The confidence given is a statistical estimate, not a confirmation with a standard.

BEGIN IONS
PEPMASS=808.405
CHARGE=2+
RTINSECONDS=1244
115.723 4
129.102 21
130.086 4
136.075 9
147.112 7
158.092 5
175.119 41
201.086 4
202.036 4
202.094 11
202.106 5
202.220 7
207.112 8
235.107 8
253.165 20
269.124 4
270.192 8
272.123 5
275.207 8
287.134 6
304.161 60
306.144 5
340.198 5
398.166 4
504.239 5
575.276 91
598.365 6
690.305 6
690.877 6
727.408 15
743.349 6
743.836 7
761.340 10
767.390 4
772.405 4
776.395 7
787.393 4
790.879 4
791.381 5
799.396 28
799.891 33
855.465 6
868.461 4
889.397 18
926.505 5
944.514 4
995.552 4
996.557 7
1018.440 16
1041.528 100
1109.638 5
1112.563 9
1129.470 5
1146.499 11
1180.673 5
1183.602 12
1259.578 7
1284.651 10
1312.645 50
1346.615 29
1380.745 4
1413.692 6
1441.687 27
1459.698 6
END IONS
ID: IRSLQEQADAAEER [secure, 99%]
Mods: none | Molecular formula: C65H110N22O26 | Calculated monoisotopic mass: 1614.7962 Da | Explained intensity: 78% | Protein: Isoform 5 of Tropomyosin alpha-1 chain (TPM1, P09493-5) | Precursor neutral mass: 1614.795 Da | Order not shown by the fragments: I1-R2
Peak labels: 1041.528 (b9), 575.276 (y5), 304.161 (y2), 1312.645 (b12), 175.119 (y1), 799.891 (prec-NH3²⁺), 1346.615 (y12), 799.396 (prec-H2O²⁺), 1441.687 (b13), 253.165 (b2-NH3), 889.397 (y8), 1018.440 (y9), 727.408 (b6), 1183.602 (b11), 1146.499 (y10), 1284.651 (a12), 761.340 (y7), 1112.563 (b10), 270.192 (b2), 1259.578 (y11), 287.134 (y2-NH3), 743.349 (y13-NH3²⁺), 690.305 (y6), 598.365 (b5), 855.465 (b7), 1413.692 (a13), 340.198 (b3-NH3), 926.505 (b8), 1129.470 (y10-NH3), 158.092 (y1-NH3), 272.123 (AAE internal), 504.239 (y4), 201.086 (AE internal)

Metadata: Source species: Homo sapiens. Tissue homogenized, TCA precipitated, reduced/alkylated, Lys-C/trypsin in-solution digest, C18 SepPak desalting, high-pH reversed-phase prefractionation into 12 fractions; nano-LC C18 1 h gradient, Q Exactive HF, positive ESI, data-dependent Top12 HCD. Sample details: material: right atrium biopsy; clinical group: mitral valve regurgitation; fraction: 12. Protein digestion was performed with trypsin. How were the ions fragmented? By HCD.